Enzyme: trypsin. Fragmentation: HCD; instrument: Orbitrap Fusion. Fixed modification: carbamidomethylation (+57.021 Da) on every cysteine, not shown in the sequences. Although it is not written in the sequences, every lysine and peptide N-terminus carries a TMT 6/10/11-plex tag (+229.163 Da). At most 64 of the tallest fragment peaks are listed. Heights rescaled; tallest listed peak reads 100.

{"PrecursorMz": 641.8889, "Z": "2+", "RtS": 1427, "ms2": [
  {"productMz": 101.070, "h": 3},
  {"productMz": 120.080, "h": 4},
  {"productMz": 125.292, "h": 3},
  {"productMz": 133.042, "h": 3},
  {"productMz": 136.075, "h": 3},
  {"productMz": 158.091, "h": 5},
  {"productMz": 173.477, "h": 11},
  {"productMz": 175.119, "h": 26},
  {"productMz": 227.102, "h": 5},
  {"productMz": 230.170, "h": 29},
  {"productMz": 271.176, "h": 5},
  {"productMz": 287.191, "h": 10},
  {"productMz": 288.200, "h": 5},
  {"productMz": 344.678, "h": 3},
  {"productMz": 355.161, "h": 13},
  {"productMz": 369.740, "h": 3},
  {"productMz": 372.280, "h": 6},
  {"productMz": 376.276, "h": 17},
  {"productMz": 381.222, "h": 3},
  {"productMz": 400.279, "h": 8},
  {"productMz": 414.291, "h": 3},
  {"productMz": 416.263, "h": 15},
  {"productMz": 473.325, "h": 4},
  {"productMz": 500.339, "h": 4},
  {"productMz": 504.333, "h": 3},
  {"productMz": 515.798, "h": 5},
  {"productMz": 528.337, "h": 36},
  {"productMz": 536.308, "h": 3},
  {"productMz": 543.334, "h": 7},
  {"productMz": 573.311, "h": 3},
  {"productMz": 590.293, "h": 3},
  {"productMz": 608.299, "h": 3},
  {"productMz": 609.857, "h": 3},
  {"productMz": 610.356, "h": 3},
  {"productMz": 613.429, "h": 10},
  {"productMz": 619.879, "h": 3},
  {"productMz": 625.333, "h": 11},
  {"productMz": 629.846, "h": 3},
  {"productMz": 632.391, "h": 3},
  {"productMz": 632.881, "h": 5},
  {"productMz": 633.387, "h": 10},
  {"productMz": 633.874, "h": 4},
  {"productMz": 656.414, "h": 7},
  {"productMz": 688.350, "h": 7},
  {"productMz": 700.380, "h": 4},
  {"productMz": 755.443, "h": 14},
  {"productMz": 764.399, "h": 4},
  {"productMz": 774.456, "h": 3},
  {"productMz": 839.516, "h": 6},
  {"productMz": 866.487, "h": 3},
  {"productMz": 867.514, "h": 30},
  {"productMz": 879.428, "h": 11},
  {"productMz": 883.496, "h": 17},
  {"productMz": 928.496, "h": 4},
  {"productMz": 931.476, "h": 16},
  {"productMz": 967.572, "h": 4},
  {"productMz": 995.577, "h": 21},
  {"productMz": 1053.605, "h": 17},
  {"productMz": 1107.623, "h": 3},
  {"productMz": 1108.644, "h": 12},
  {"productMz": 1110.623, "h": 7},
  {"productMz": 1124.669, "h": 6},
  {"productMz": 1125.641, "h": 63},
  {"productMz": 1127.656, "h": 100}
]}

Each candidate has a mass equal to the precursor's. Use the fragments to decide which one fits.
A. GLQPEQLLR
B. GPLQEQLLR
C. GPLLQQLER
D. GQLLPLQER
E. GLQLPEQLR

E, namely GLQLPEQLR. Tally of matched b and y ions: 9 for A, 5 for B, 3 for C, 5 for D and 11 for E.

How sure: high, 98%
Explained peaks: immonium Q = 101.070, y1-NH3 = 158.091, y1 = 175.119, intact tag = 230.170, y2-NH3 = 271.176, b1 = 287.191, y2 = 288.200, PEQ internal = 355.161, a2 = 372.280, b2 = 400.279, y3 = 416.263, a3 = 500.339, b3 = 528.337, y5-NH3 = 625.333, parent-H2O(2+) = 632.881, parent-NH3(2+) = 633.387, y6 = 755.443, a6 = 839.516, y7-NH3 = 866.487, b6 = 867.514, y7 = 883.496, a7 = 967.572, b7 = 995.577, b8 = 1108.644